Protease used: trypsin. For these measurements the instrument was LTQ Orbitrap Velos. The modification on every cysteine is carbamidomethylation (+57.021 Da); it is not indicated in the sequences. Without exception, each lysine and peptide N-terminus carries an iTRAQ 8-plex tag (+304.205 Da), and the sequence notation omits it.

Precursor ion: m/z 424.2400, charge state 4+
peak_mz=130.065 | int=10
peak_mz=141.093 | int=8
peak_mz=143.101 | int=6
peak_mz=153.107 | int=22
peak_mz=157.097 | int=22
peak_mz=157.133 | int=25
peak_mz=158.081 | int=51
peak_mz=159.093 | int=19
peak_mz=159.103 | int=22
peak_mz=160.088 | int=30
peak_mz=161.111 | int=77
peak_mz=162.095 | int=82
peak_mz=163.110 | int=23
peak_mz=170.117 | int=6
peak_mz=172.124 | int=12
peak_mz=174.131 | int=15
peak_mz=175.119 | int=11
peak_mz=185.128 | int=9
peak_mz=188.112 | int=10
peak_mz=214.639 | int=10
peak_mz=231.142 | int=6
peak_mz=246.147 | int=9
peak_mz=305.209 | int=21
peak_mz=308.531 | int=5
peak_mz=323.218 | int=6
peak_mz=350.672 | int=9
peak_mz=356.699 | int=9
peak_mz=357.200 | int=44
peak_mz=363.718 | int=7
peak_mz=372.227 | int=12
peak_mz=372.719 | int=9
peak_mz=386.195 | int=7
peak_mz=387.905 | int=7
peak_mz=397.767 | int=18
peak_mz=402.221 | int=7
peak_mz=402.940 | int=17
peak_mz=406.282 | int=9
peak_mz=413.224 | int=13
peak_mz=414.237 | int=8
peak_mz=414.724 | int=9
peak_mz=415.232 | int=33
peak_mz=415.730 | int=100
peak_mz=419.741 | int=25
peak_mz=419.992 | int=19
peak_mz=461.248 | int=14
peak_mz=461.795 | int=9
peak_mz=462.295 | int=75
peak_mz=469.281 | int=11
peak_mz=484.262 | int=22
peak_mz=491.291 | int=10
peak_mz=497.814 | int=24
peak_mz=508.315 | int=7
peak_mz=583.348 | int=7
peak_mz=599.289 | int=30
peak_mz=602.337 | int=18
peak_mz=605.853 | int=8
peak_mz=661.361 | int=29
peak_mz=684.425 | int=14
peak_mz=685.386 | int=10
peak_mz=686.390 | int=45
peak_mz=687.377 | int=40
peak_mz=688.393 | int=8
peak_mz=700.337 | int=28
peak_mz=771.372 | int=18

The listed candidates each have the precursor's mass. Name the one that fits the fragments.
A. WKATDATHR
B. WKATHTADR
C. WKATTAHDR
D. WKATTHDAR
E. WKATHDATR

A, sequence WKATDATHR. Matched b and y ions by option: 14 for A, 10 for B, 10 for C, 10 for D and 10 for E.

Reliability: 0.90
Annotation: 162.10 y4³⁺; 462.30 b2²⁺; 599.29 y5; 700.34 y6; 419.74 parent-H2O⁴⁺; 497.81 b3²⁺; 484.26 y4; 419.99 parent-NH3⁴⁺; 159.09 imm(W); 602.34 y8²⁺; 771.37 y7; 413.22 y3; 175.12 y1; 491.29 b1; 350.67 y6²⁺; 605.85 b5²⁺; 386.20 y7²⁺